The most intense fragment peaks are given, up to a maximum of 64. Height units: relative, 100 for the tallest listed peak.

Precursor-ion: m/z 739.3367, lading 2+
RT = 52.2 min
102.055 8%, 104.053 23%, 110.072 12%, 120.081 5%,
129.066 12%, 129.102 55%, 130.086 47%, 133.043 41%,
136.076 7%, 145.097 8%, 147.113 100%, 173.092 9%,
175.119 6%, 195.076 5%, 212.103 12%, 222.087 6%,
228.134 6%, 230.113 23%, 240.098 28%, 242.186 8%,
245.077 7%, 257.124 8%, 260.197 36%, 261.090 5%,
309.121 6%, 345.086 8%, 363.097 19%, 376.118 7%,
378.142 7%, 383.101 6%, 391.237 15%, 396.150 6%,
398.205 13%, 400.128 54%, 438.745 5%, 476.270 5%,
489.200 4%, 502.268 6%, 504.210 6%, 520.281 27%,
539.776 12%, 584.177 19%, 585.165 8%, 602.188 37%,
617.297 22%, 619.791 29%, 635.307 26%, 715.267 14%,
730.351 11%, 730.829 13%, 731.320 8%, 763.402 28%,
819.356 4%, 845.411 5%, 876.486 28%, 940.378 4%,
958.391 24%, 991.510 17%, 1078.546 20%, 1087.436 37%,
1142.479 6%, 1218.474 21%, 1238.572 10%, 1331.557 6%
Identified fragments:
  147.113 y1
  260.197 y2
  391.237 y3
  520.281 y4
  635.307 y5
  763.402 y6
  876.486 y7
  438.745 y7 2+
  991.510 y8
  1078.546 y9
  539.776 y9 2+
  1238.572 y10
  619.791 y10 2+
  240.098 b2
  400.128 b3
  602.188 b5
  715.267 b6
  958.391 b8
  1087.436 b9
  1218.474 b10
  1331.557 b11
  129.102 y1-H2O
  130.086 y1-NH3
  242.186 y2-H2O
  502.268 y4-H2O
  617.297 y5-H2O
  222.087 b2-H2O
  383.101 b3-NH3
  584.177 b5-H2O
  585.165 b5-NH3
  940.378 b8-H2O
  212.103 a2
  730.829 precursor-NH3 2+
  245.077 int(DE)
  261.090 int(EM)
  345.086 int(C(+57.02)SD-H2O)
  363.097 int(C(+57.02)SD)
  376.118 int(DEM)
  489.200 int(DEMI)
  504.210 int(KDEM)
  102.055 imm(E)
  104.053 imm(M)
  133.043 imm(C(cam))
Best candidate: (-17.03)-QQC(+57.02)SDLKDEMIK
Probability: 99%
Modifications: cyclisation to pyroglutamate on the N-terminus and carbamidomethylation on C3
Chemical formula: C60H100N16O23S2
Calculated monoisotopic mass: 1476.6589 Da
Error: -0.0 ppm
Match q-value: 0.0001

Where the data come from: Taxonomy: Giardia lamblia ATCC 50803. Experimental condition: material: trophozoite cells; medium: TYI-S-33; strain: WB-C6; genotype: parental, metronidazole sensitive. Digestion was done with trypsin. Note that the data were acquired on Q Exactive Plus with HCD fragmentation.